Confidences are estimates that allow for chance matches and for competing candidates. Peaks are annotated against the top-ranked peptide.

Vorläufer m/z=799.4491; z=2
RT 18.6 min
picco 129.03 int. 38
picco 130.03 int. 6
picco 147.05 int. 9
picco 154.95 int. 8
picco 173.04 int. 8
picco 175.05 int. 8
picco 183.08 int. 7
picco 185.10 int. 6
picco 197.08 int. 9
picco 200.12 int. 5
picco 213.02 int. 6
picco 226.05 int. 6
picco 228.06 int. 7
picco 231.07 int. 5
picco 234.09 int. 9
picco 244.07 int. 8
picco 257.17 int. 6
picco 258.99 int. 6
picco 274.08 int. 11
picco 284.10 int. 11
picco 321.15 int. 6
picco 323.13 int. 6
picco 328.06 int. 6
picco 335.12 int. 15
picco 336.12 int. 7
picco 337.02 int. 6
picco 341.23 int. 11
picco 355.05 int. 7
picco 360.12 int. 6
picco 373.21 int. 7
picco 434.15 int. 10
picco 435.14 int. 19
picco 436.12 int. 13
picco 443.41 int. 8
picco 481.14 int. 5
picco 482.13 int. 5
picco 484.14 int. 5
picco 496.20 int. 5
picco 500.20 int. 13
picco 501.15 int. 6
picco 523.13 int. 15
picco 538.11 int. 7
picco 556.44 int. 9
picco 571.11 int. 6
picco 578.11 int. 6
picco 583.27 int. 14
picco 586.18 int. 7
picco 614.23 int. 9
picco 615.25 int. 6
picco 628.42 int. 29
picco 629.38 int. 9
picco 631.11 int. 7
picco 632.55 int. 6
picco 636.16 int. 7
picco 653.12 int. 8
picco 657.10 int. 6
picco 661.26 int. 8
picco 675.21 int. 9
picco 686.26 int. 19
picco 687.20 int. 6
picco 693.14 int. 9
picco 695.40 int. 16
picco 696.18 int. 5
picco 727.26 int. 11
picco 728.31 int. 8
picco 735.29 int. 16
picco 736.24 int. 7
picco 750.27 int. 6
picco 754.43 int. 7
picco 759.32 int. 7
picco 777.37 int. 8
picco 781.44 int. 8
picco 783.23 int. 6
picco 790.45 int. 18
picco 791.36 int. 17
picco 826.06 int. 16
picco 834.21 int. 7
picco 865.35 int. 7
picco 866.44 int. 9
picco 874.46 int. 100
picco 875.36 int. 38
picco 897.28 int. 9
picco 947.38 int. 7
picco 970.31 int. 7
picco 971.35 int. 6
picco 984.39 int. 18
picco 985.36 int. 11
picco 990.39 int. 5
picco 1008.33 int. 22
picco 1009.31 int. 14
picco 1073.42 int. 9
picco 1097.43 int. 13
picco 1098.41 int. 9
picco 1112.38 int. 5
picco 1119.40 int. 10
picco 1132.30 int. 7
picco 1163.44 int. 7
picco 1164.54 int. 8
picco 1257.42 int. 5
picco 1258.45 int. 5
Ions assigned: y1 +K at 147.05 | y3 +GM at 335.12 | y4 +V at 434.15 | y5 +H at 571.11 | y6 +G at 628.42 | y7 +V at 727.26 | y9 +VA at 897.28 | y10 +S at 984.39 | y11 +L at 1097.43 | y12 +C[Carbamidomethyl] at 1257.42 | y14++ +VL at 735.29 | b2 +KV at 228.06 | b3 +L at 341.23 | b5 +C[Carbamidomethyl]L at 614.23 | b11 at 1164.54 | y1-H2O at 129.03 | b3-H2O at 323.13 | b4-NH3 at 484.14 | a2 at 200.12 | parent-H2O++ at 790.45 | y6 isotope at 629.38 | y10 isotope at 985.36 | y11 isotope at 1098.41 | y12 isotope at 1258.45
Leading candidate: KVLC[Carbamidomethyl]LSVAVGHVGMK - 0.99
Monoisotopic mass: 1596.8844 Da
Precursor error: -0.5 ppm
Matched intensity: 27%
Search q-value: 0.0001
Source protein: Large ribosomal subunit protein uL1 (RpL10Ab, Q9VTP4)
Protein positions: 161-175
Precursor neutral mass: 1596.884 Da
Stretches of unproven order: V7-A8, G13-M14

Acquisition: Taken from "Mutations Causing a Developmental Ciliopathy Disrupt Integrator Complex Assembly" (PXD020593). The study covers Drosophila melanogaster and Homo sapiens. Sample conditions: strain: S2. Enzyme: trypsin. Source instrument: Orbitrap Fusion. Fragment m/z values are accurate only to about 0.5.